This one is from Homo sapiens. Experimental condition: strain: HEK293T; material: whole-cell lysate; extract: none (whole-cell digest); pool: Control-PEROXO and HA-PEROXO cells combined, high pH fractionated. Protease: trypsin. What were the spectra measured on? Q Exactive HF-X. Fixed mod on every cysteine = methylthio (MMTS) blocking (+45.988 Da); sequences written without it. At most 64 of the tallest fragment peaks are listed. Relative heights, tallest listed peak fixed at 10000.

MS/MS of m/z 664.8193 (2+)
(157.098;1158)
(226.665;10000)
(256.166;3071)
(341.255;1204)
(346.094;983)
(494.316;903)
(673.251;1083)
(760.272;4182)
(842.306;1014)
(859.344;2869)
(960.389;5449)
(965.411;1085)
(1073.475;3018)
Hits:
  VGVLTVSDSCFR | very high, 99%
Elemental formula: C56H93N15O18S2; Precursor error: -1.8 ppm; Explained intensity: 61%; From protein: Gephyrin (GPHN, Q9NQX3); Location: 17-28; Species: Homo sapiens; Observed mass: 1327.624 Da
Peak assignments: 157.098 (b2) | 256.166 (b3) | 673.251 (y5) | 760.272 (y6) | 842.306 (y7-NH3) | 859.344 (y7) | 960.389 (y8) | 1073.475 (y9)